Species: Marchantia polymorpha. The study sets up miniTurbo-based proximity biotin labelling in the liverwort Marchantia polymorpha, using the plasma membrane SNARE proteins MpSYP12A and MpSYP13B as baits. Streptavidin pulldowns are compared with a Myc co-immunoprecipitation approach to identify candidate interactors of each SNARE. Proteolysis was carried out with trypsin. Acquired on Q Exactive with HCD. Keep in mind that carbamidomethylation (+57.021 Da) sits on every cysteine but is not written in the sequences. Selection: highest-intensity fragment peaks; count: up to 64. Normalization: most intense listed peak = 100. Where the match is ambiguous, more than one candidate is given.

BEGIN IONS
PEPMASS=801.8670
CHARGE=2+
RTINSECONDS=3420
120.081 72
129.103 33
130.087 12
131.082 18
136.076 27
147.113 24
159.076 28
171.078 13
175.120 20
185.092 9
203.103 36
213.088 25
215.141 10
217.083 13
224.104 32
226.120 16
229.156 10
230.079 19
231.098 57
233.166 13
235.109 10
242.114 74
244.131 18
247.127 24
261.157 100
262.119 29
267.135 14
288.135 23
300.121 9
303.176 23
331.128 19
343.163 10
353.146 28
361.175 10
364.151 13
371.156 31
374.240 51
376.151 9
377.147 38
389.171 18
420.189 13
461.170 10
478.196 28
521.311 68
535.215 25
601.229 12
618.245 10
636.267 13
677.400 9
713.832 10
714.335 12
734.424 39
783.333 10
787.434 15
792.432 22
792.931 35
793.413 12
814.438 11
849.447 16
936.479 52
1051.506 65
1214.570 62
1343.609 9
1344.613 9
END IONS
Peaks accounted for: y1 (147.113), y2 (261.157), y3 (374.240), y4 (521.311), y6 (677.400), y7 (734.424), y8 (849.447), y9 (936.479), y10 (1051.506), y11 (1214.570), y12 (1343.609), b2 (159.076), b4 (389.171), y1-H2O (129.103), y1-NH3 (130.087), y2-NH3 (244.131), y13-H2O++ (713.832), b3-H2O (242.114), b4-H2O (371.156), a2 (131.082), a4 (361.175), TE-CO internal (203.103), TE-H2O internal (213.088), DGG internal (230.079), TE internal (231.098), imm. F (120.081), imm. Y (136.076), y13-H2O++ 13C (714.335), y12 13C (1344.613)
Likeliest peptide: ASTEYDSDGGVFLNK
Probability: 99%
Alternatives: n/a
Elemental formula: C69H103N17O27
Calculated mass: 1601.7209 Da
Mass error: -0.9 ppm
Explained intensity: 63%
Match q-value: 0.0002
Protein match: Uncharacterized protein (AXG93_638s1410, A0A176W6R4)
Position in protein: 62-76
Taxon: Marchantia polymorpha
Measured neutral mass: 1601.719 Da